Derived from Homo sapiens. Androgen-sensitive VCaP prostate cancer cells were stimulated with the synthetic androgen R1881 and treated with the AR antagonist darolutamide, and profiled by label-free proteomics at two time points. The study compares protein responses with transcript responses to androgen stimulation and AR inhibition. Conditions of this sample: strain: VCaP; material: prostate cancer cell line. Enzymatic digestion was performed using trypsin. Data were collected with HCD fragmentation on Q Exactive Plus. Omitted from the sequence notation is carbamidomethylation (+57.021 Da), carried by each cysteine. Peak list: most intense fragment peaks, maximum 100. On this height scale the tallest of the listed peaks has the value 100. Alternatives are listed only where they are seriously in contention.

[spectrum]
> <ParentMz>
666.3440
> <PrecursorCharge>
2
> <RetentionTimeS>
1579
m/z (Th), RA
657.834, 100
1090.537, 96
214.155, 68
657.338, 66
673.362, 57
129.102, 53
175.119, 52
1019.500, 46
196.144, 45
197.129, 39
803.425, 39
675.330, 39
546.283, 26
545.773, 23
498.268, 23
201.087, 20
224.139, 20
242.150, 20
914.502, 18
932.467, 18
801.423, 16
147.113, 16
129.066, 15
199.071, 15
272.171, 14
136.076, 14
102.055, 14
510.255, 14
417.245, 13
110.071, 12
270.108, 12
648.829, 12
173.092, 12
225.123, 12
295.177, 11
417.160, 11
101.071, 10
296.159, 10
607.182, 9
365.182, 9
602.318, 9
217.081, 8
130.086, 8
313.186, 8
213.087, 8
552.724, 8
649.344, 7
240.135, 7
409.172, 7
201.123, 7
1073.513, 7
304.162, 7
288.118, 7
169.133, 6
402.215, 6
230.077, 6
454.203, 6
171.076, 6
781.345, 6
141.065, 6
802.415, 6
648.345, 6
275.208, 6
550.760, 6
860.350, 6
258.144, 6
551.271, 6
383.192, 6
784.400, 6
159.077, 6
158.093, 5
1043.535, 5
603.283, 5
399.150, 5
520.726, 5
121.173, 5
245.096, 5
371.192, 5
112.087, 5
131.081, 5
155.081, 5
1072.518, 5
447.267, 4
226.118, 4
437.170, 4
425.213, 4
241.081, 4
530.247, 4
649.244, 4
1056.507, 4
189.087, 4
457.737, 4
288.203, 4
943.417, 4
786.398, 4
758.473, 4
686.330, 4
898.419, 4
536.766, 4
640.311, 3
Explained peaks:
175.119 → y(1) +R
304.162 → y(2) +E
417.245 → y(3) +I
546.283 → y(4) +E
675.330 → y(5) +E
803.425 → y(6) +K
402.215 → y(6)²⁺
932.467 → y(7) +E
1019.500 → y(8) +S
510.255 → y(8)²⁺
1090.537 → y(9) +A
545.773 → y(9)²⁺
602.318 → y(10)²⁺ +I
242.150 → b(2) +QI
313.186 → b(3) +A
786.398 → b(7)
158.093 → y(1)-NH3
1072.518 → y(9)-H2O
1073.513 → y(9)-NH3
536.766 → y(9)-H2O²⁺
224.139 → b(2)-H2O
225.123 → b(2)-NH3
295.177 → b(3)-H2O
296.159 → b(3)-NH3
383.192 → b(4)-NH3
898.419 → b(8)-NH3
101.071 → a(1)
214.155 → a(2)
657.338 → prec-H2O²⁺
657.834 → prec-NH3²⁺
131.081 → internal-AS-CO
141.065 → internal-AS-H2O
159.077 → internal-AS
189.087 → internal-SE-CO
199.071 → internal-SE-H2O
217.081 → internal-SE
240.135 → internal-EK-H2O
258.144 → internal-EK
270.108 → internal-ASE-H2O
288.118 → internal-ASE
102.055 → immonium E
112.087 → immonium R-NH3
Possible sequences:
  QIASEKEEIER 99%
Mods: none | Chemical formula: C55H94N16O22 | Calculated monoisotopic mass: 1330.6729 Da | Precursor error: +0.4 ppm | Explained intensity: 58% | Bonds covered: 10 of 10 | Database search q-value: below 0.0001 | Taxon: Homo sapiens | Measured neutral mass: 1330.673 Da | Stretches of unproven order: none